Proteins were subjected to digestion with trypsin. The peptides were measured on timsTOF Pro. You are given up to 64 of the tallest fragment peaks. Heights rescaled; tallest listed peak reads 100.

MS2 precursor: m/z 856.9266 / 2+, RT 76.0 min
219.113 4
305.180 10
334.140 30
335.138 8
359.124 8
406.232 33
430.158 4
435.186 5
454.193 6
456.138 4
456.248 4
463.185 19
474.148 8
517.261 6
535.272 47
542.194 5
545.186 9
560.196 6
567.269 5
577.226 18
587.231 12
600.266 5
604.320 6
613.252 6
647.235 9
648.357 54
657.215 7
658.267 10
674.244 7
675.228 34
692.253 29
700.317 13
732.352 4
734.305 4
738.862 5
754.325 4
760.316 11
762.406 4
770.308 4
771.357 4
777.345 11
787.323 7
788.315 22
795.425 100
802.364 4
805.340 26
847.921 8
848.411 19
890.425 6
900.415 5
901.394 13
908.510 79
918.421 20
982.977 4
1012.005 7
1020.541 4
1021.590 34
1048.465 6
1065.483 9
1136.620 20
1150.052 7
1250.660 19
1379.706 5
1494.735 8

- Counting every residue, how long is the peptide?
  15 residues.

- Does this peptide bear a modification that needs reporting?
  The answer is no.

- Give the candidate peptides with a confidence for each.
  FADENDLLFLETSAK
Est. probability: 0.99

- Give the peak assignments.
  219.113 b2; 305.180 y3; 334.140 b3; 406.232 y4; 430.158 ADEN internal; 435.186 a4; 456.248 NDLL internal; 463.185 b4; 474.148 DEND internal; 517.261 y5-18; 535.272 y5; 560.196 b5-17; 577.226 b5; 648.357 y6; 674.244 b6-18; 675.228 b6-17; 692.253 b6; 738.862 y13-18^2+; 777.345 a7; 787.323 b7-18; 788.315 b7-17; 795.425 y7; 805.340 b7; 847.921 p-18^2+; 848.411 p-17^2+; 890.425 a8; 900.415 b8-18; 901.394 b8-17; 908.510 y8; 918.421 b8; 1021.590 y9; 1048.465 b9-17; 1065.483 b9; 1136.620 y10; 1250.660 y11; 1379.706 y12; 1494.735 y13

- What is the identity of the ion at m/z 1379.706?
  The m/z 1379.706 peak is y12, meaning the last 12 residues (ENDLLFLETSAK), charge 1+.

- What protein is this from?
  Ras-related protein Rab-14 (EDS130_LOCUS315, A0A814XFH3, Adineta ricciae), residues 143 to 157 (other genes whose proteins hold it: 6).